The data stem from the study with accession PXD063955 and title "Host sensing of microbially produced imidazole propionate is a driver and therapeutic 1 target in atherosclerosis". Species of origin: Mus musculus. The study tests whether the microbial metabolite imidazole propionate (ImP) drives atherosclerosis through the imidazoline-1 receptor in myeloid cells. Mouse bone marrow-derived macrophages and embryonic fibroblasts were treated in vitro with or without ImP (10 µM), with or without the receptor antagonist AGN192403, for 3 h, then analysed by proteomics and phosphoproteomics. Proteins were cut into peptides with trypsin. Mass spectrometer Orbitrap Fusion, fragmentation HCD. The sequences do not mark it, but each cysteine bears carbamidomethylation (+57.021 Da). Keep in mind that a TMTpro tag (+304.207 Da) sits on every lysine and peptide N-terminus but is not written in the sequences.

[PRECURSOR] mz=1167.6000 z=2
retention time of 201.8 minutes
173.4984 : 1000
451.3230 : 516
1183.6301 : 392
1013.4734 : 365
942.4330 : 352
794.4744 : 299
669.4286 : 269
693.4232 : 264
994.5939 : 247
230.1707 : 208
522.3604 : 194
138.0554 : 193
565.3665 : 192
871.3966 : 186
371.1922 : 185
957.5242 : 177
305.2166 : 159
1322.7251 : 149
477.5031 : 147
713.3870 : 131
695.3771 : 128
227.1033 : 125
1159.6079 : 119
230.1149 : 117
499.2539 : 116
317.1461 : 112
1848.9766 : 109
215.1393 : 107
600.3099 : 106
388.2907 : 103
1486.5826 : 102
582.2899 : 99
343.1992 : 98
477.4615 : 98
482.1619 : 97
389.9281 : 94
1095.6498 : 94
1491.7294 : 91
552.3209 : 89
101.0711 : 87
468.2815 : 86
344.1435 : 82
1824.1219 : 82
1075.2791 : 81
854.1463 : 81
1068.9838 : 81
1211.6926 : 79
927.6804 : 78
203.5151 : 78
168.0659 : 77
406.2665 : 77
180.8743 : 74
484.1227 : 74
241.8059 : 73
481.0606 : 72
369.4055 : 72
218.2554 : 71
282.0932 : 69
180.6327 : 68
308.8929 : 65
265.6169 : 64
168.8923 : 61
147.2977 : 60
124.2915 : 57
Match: YCNEAAPETPLDFAK
Certainty: confident, 99%
Modified residues: only the fixed ones
Monoisotopic mass: 2333.1859 Da
Precursor mass error: -0.2 ppm
Share of listed intensity explained: 27%
Bond coverage: 9 of 14
Protein match: Nucleolar complex protein 3 homolog (Noc3l, Q8VI84)
Location: 778-792
Taxon: Mus musculus
Residues whose order the peaks leave open: C2-E4, P7-E8, P10-D12
Ion assignments:
ion	m/z
y1+	451.3230
b6+	1013.4734
b5+	942.4330
y3+	669.4286
y6+	994.5939
y2+	522.3604
b4+	871.3966
cleaved tag	305.2166
a2+	600.3099
y7+	1095.6498
b1+	468.2815